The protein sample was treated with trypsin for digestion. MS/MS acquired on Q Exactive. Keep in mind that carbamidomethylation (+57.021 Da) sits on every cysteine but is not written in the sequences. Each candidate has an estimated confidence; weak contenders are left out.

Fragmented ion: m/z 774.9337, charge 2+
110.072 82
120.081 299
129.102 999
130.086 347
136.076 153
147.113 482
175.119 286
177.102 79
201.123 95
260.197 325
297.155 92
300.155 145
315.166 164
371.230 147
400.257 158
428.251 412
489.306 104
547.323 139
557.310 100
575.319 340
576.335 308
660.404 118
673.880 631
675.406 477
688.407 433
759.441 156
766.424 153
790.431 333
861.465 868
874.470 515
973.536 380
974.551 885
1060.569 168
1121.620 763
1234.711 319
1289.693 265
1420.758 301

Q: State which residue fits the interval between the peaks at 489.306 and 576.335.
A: With a residue mass of 87.032, serine (S) matches the gap of 87.029.

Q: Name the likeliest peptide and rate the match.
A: KGELFLADVSTQLK
Posterior probability: 0.99

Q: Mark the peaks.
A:
ion	m/z
immonium F	120.081
y1-H2O	129.102
y1-NH3	130.086
y1	147.113
y2	260.197
b3-H2O	297.155
int(GEL)	300.155
b3	315.166
y3-NH3	371.230
a4	400.257
b4	428.251
y4	489.306
a5	547.323
b5-H2O	557.310
b5	575.319
y5	576.335
a6	660.404
y6	675.406
b6	688.407
b7	759.441
prec-NH3++	766.424
y7	790.431
y8	861.465
b8	874.470
b9	973.536
y9	974.551
b10	1060.569
y10	1121.620
y11	1234.711
y13	1420.758

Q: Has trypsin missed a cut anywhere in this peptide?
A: 1 missed, following K1.